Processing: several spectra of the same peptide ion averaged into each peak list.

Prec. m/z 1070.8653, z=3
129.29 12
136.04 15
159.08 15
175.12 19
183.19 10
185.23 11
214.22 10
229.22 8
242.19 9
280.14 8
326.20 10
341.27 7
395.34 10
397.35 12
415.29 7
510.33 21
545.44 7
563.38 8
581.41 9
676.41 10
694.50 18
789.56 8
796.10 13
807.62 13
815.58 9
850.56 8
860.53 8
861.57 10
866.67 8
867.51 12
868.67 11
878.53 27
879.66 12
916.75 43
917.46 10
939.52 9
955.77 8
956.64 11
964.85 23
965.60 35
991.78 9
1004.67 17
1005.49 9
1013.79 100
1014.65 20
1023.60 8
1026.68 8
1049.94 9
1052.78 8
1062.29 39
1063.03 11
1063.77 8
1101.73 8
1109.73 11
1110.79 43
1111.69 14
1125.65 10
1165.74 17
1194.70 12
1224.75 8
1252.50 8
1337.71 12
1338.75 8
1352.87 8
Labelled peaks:
175.12	y1
878.53	y8
1165.74	y11
1337.71	y13
916.75	y19++
1013.79	y21++
1062.29	y22++
1110.79	y23++
185.23	b2
694.50	b7
991.78	b10
1023.60	b22++
1109.73	b24++
1004.67	y21-H2O++
1101.73	y23-H2O++
341.27	a4
850.56	a9
676.41	b7-H2O or y21+++
860.53	b9-H2O or y8-H2O
861.57	y8-NH3 or b9-NH3
879.66	y8 M+1
1338.75	y13 M+1
Putative IDs:
  ALPSPLDALLPPPPPPGAGDGDGDDGGHTTLHR: fairly confident, 90%
PTMs: none
Monoisotopic mass: 3209.5742 Da
Bond coverage: 11 of 32

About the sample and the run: The sample was taken from Zea mays. Note that fragmentation was by HCD. Fragments were measured at unit resolution, so match them within 0.5 m/z.